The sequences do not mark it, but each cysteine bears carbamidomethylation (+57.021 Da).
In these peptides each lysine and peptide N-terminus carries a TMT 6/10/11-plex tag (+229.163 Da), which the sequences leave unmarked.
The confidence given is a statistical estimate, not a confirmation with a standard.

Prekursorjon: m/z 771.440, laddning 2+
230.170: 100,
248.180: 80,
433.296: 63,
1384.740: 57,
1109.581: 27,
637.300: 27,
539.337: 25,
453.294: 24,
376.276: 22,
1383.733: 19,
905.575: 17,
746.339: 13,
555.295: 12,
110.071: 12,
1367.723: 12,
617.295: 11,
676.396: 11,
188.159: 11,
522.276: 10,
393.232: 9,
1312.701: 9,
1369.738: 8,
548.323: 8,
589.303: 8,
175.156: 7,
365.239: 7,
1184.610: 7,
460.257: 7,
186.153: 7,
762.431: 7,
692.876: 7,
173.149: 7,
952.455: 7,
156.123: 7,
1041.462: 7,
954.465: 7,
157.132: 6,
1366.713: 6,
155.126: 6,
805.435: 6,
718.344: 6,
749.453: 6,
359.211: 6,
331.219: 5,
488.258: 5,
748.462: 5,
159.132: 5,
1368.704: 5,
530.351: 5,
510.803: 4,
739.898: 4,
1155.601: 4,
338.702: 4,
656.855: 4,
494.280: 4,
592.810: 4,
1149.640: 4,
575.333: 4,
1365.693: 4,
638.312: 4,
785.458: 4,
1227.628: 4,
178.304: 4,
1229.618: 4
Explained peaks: 376.276 is y1, 433.296 is y2, 548.323 is y3, 905.575 is y4, 453.294 is y4²⁺, 510.803 is y5²⁺, 1149.640 is y6, 575.333 is y6²⁺, 393.232 is b1, 522.276 is b2, 637.300 is b3, 1109.581 is b5, 555.295 is b5²⁺, 365.239 is a1, 494.280 is a2, 762.431 is prec-H2O²⁺, 230.170 is intact tag
Leading candidate: YEDKDGK
Confidence: very strong
Modified residues: only the fixed ones; Elemental formula: C60[13C]12H115N12[15N]3O21; Explained intensity: 43%; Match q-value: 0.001

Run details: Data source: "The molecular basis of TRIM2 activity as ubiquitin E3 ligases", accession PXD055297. Species in the dataset: Homo sapiens and Mus musculus. Lysis, reduction/alkylation, SP3 trypsin digestion, TMT isobaric labelling, pooling, offline high pH reversed-phase fractionation; nanoLC C18 with DDA on Orbitrap Fusion Lumos, positive mode. Conditions of this sample: method: TMT isobaric labelling, high pH reversed-phase fractionation, nanoLC-MS/MS DDA; fraction: fraction 10. Proteolysis: trypsin. Fragmentation | HCD.